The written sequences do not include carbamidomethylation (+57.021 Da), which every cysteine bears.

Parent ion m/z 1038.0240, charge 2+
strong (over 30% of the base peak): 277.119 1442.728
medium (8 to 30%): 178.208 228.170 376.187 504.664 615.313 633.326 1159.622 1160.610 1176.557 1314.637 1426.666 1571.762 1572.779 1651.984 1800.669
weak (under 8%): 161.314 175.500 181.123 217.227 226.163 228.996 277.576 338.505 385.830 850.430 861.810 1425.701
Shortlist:
* FEVKEPGEGSTAYTYIRK (90%)
Monoisotopic mass: 2074.0371 Da; Share of listed intensity explained: 59%; Backbone bonds with an ion: 5 of 17; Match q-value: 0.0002; Protein: Uncharacterized protein (Fjoh_5040, A5F9T6); Location: 81-98; Protein's organism: Flavobacterium johnsoniae; Residues whose order the peaks leave open: F1-E2, P6-E8, G9-K18
Fragment assignments:
ion	m/z
internal-VK	228.17
b2	277.12
b3	376.19
b5-H2O	615.31
b5	633.33
y15++	850.43
y10	1159.62
y13-NH3	1425.70
y13	1442.73
y14	1571.76

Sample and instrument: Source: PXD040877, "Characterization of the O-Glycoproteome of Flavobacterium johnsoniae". The sample derives from Flavobacterium johnsoniae UW101. Protein cleavage by trypsin. What were the spectra measured on? Orbitrap Fusion Lumos.